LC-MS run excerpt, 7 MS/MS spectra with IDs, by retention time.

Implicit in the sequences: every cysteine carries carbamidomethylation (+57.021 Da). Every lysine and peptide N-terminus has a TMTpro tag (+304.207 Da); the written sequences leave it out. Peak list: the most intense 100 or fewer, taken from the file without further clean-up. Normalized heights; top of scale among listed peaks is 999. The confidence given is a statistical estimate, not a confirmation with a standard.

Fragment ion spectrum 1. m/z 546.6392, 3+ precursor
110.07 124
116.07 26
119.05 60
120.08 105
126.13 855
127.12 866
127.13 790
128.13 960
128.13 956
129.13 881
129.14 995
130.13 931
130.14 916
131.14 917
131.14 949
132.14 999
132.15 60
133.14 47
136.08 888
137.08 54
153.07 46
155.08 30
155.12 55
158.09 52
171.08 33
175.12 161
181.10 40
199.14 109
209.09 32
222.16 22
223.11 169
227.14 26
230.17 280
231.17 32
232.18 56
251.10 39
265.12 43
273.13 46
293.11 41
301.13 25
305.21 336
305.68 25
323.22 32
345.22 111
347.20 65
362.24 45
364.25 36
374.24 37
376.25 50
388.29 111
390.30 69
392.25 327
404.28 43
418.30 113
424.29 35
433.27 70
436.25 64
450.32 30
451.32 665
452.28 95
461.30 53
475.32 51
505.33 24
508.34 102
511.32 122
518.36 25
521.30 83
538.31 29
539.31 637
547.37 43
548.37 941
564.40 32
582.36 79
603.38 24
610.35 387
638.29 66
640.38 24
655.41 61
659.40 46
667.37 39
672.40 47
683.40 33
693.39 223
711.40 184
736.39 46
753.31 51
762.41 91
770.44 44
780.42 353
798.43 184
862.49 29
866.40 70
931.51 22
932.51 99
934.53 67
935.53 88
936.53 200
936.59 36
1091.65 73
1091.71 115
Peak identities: reporter ion (132.14); reporter ion (129.14); reporter ion (128.13); reporter ion (128.13); reporter ion (131.14); y2 (548.37); reporter ion (130.13); reporter ion (131.14); reporter ion (130.14); immonium Y (136.08); reporter ion (129.13); reporter ion (127.12); reporter ion (126.13); reporter ion (127.13); y1 (451.32); b2 (539.31); b3 (610.35); b5-H2O (780.42); cleaved tag (305.21); b1 (392.25); b4-H2O (693.39); b5 (798.43); b4 (711.40); int. SY-CO (223.11); a2 (511.32); immonium F (120.08); b2-H2O (521.30); a3 (582.36); reporter ion (132.15); immonium Y isotope (137.08); reporter ion (133.14); y3-H2O (659.40); a5 (770.44); int. YE-CO (265.12); int. YE (293.11); int. SY (251.10); a1 (364.25); a4 (683.40)
ID: SFATSYEPK
How sure: 0.99
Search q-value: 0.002 | Protein: Neutral amino acid transporter B(0) (Slc1a5, P51912) | Order not shown by the fragments: Y6-E7

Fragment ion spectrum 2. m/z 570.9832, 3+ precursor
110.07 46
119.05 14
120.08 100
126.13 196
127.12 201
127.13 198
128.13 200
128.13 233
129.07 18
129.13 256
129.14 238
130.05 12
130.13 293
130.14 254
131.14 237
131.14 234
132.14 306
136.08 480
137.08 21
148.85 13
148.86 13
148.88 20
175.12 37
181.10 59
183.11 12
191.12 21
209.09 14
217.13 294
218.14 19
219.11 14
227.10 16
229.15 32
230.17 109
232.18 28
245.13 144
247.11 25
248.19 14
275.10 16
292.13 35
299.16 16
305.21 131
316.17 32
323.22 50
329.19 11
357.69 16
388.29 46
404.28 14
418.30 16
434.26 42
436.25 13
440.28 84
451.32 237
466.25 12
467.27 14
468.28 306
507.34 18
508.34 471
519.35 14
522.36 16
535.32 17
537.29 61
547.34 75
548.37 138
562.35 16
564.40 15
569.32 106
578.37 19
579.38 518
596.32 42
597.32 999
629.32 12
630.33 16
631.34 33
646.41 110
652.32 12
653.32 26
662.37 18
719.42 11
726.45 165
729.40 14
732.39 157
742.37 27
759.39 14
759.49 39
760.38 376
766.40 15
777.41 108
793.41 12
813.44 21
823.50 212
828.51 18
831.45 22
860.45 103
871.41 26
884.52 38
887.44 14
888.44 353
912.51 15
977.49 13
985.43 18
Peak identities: b2 (597.32); y3 (579.38); immonium Y (136.08); y2 (508.34); b3 (760.38); b4 (888.44); b1 (468.28); reporter ion (132.14); int. PF-CO (217.13); reporter ion (130.13); reporter ion (129.13); reporter ion (130.14); reporter ion (129.14); reporter ion (131.14); y1 (451.32); reporter ion (131.14); reporter ion (128.13); y5 (823.50); reporter ion (127.12); reporter ion (128.13); reporter ion (127.13); reporter ion (126.13); y4 (726.45); a3 (732.39); int. PF (245.13); cleaved tag (305.21); a2 (569.32); a4 (860.45); immonium F (120.08); a1 (440.28); int. YQ (292.13); int. PFA (316.17); b3-H2O (742.37); b4-NH3 (871.41); int. FA-CO (191.12); immonium Y isotope (137.08); int. PF-CO isotope (218.14); int. AG (129.07); y3-NH3 (562.35); int. FA (219.11)
ID: YEYQPFAGK
How sure: 0.99
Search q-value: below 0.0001 | Protein: WD repeat-containing protein 1 (Wdr1, O88342) | Order not shown by the fragments: none

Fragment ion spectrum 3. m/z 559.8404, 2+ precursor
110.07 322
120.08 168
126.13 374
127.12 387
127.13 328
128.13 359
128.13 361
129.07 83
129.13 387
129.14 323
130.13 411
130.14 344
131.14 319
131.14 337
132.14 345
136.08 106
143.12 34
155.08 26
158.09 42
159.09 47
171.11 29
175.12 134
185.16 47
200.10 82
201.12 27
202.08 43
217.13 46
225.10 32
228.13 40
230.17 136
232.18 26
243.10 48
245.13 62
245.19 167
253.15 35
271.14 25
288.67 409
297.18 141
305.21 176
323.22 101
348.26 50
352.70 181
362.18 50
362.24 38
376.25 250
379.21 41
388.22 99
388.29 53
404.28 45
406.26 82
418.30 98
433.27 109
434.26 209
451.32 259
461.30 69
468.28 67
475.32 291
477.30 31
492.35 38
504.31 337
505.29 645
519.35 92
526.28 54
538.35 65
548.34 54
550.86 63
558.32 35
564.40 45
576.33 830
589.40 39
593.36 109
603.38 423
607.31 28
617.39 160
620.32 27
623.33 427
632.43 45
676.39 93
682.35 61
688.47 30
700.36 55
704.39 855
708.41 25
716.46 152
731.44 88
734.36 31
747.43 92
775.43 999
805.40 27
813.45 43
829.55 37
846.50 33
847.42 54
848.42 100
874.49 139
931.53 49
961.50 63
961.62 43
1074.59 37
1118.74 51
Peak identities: b5 (775.43); b4 (704.39); b3 (576.33); b2 (505.29); reporter ion (130.13); reporter ion (129.13); reporter ion (127.12); reporter ion (126.13); reporter ion (128.13); reporter ion (128.13); reporter ion (132.14); reporter ion (130.14); reporter ion (131.14); reporter ion (127.13); reporter ion (129.14); reporter ion (131.14); b1 (434.26); cleaved tag (305.21); y2 (245.19); b6 (874.49); a4 (676.39); a5 (747.43); a1 (406.26); a3 (548.34); a6 (846.50); a2 (477.30); int. AAQ (271.14)
ID: EAAQAVLL
How sure: 0.90
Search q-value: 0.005 | Protein: Serine palmitoyltransferase 1 (Sptlc1, O35704) | Order not shown by the fragments: none
Another precursor seems to contribute: AVQIISHPFFGR, 3+, precursor 559.32. Ions: y1 (175.12); y3 (379.21); b2 (475.32); y4 (526.28); b3 (603.38); y5 (623.33); b4 (716.46); b5 (829.55); y7 (847.42)

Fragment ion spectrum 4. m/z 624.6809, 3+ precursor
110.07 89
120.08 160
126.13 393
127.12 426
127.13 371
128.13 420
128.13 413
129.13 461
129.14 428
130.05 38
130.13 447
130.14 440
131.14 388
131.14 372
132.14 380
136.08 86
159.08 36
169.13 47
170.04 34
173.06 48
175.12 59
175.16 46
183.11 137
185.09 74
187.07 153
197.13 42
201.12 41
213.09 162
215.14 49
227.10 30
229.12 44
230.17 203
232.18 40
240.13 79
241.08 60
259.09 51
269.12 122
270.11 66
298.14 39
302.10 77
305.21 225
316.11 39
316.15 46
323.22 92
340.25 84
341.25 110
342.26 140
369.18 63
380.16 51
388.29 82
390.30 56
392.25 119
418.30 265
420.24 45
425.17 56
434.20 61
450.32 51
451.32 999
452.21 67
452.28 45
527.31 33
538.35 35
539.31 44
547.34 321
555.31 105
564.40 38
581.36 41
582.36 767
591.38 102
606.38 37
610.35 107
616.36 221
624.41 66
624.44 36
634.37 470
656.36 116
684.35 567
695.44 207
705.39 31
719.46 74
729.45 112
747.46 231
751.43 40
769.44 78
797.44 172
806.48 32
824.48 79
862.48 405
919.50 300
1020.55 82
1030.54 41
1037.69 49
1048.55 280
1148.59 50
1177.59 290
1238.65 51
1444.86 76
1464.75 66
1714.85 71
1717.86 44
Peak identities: y1 (451.32); y2 (582.36); b3 (634.37); reporter ion (129.13); reporter ion (130.13); reporter ion (130.14); reporter ion (129.14); reporter ion (127.12); reporter ion (128.13); reporter ion (128.13); b5 (862.48); reporter ion (126.13); reporter ion (131.14); reporter ion (132.14); reporter ion (131.14); reporter ion (127.13); b2 (547.34); b6 (919.50); b8 (1177.59); b7 (1048.55); b1 (418.30); b4 (747.46); cleaved tag (305.21); b3-H2O (616.36); y3 (695.44); int. GE (187.07); int. SL-H2O (183.11); b4-H2O (729.45); a7 (1020.55); y4 (824.48); int. DGE (302.10); a4 (719.46); int. EE-H2O (241.08); a1 (390.30); int. EE (259.09); y8 (1238.65); int. DG (173.06); int. SLD (316.15); int. LD (229.12); b7-H2O (1030.54); int. SL (201.12); int. SLD-H2O (298.14); int. GEE (316.11); a3 (606.38); int. GE-CO (159.08); y4-H2O (806.48)
ID: LESLDGEELMK
How sure: 0.99
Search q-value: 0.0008 | Protein: Armadillo-like helical domain-containing protein 3 (Armh3, Q6PD19) | Order not shown by the fragments: none

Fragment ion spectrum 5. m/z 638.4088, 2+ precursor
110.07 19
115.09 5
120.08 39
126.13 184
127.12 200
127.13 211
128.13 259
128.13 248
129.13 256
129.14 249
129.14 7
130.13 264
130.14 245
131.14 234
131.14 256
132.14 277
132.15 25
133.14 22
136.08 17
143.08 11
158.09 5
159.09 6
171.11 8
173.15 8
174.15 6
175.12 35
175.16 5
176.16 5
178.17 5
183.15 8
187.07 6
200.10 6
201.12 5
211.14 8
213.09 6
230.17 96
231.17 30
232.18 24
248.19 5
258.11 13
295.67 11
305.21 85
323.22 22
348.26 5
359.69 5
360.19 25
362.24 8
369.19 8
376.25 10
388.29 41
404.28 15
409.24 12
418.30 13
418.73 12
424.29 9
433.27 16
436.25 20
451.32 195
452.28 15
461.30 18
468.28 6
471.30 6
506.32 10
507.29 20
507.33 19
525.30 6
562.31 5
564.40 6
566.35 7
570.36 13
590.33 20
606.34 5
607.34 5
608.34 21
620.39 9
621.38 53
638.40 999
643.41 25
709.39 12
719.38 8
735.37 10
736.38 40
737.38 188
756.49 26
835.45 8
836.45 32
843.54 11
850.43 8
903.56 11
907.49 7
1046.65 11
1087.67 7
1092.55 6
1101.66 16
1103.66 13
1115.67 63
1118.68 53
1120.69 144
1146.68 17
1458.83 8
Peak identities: reporter ion (132.14); reporter ion (130.13); reporter ion (128.13); reporter ion (129.13); reporter ion (131.14); reporter ion (129.14); reporter ion (128.13); reporter ion (130.14); reporter ion (131.14); reporter ion (127.13); reporter ion (127.12); reporter ion (126.13); cleaved tag (305.21); immonium F (120.08); y1 (175.12); b5 (756.49); b4 (643.41); reporter ion (132.15); reporter ion (133.14); b2 (433.27); b6 (903.56); y7 (843.54); b1 (362.24); reporter ion (129.14); y1-NH3 (158.09)
ID: GAPLLFVVR
How sure: 0.90
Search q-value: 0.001 | Protein: SID1 transmembrane family member 2 (Sidt2, Q8CIF6) | Order not shown by the fragments: P3-L4

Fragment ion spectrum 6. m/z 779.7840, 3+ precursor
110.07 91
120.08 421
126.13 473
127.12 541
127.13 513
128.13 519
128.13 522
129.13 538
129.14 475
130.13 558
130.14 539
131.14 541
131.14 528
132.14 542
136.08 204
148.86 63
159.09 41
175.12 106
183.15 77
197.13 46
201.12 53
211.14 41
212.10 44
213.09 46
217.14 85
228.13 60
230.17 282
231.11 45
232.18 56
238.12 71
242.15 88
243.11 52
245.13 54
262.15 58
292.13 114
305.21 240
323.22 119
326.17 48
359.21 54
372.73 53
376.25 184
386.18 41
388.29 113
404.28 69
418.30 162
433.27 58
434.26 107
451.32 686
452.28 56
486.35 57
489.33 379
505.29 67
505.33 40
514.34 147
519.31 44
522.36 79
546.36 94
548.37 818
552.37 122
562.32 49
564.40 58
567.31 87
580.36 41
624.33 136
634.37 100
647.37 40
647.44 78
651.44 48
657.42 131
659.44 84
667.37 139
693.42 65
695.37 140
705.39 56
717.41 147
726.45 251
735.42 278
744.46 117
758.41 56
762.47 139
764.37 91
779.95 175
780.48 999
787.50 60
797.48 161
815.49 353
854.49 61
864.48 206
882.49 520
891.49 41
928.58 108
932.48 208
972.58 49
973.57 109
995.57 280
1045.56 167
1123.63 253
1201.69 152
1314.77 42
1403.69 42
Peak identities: y2 (548.37); y1 (451.32); reporter ion (130.13); reporter ion (132.14); reporter ion (127.12); reporter ion (131.14); reporter ion (130.14); reporter ion (129.13); reporter ion (131.14); reporter ion (128.13); b5 (882.49); reporter ion (128.13); reporter ion (127.13); reporter ion (129.14); reporter ion (126.13); immonium F (120.08); b6 (995.57); b4 (735.42); b7 (1123.63); cleaved tag (305.21); b5-H2O (864.48); immonium Y (136.08); b1 (418.30); b4-H2O (717.41); b3 (634.37); y3 (647.44); a5 (854.49); b2 (505.33)
ID: LSETFLQIYQYVPK
How sure: 0.98
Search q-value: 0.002 | Protein: Rho GTPase-activating protein 7 (Dlc1, Q9R0Z9) | Order not shown by the fragments: I8-Y11

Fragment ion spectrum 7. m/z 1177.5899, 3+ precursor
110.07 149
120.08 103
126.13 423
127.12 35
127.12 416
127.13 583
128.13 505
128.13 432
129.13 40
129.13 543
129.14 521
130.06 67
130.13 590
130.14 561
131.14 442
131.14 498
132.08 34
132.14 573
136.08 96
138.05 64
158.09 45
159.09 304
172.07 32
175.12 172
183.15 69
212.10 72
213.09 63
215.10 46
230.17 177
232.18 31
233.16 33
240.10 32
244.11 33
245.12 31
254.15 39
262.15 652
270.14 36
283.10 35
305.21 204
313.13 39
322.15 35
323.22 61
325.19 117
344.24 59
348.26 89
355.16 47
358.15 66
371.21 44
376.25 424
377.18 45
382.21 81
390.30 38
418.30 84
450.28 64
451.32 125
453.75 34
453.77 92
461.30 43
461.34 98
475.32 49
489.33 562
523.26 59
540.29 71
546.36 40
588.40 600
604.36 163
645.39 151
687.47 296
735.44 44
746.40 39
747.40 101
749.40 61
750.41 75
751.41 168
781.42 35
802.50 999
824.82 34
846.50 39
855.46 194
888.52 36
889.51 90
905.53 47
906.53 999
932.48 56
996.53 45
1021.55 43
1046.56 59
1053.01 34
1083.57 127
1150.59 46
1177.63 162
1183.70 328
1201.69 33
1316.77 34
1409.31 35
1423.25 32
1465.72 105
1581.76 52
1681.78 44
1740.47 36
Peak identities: y5 (906.53); b5 (802.50); y2 (262.15); b3 (588.40); reporter ion (130.13); reporter ion (127.13); reporter ion (132.14); b2 (489.33); reporter ion (130.14); reporter ion (129.13); reporter ion (129.14); reporter ion (128.13); reporter ion (131.14); reporter ion (131.14); reporter ion (128.13); b1 (376.25); reporter ion (126.13); reporter ion (127.12); b9 (1183.70); immonium W (159.09); b4 (687.47); cleaved tag (305.21); y1 (175.12); int. DPK (645.39); int. PLN (325.19); y9 (1465.72); a2 (461.34); immonium Y (136.08); y5++ (453.77); y5-NH3 (889.51); a1 (348.26); int. PLNG (382.21); int. NGW (358.15); int. DP (213.09); int. VD (215.10); y7 (1150.59); y1-NH3 (158.09); y3 (377.18); y11 (1681.78); y6 (1021.55); reporter ion (129.13); y5-H2O (888.52); reporter ion (127.12); int. GW (244.11); int. NG (172.07); y2-NH3 (245.12)
ID: AIVVDPLNGWMYWTDWEEDPKDSR
How sure: 0.99
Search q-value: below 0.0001 | Protein: Prolow-density lipoprotein receptor-related protein 1 (Lrp1, Q91ZX7) | Order not shown by the fragments: P6-G9, W10-W13, T14-D15, W16-E17, P20-K21

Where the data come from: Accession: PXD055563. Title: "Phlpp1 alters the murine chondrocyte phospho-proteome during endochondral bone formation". Sample organism: Mus musculus. The digest was prepared with trypsin. Data acquired on Orbitrap Fusion Lumos.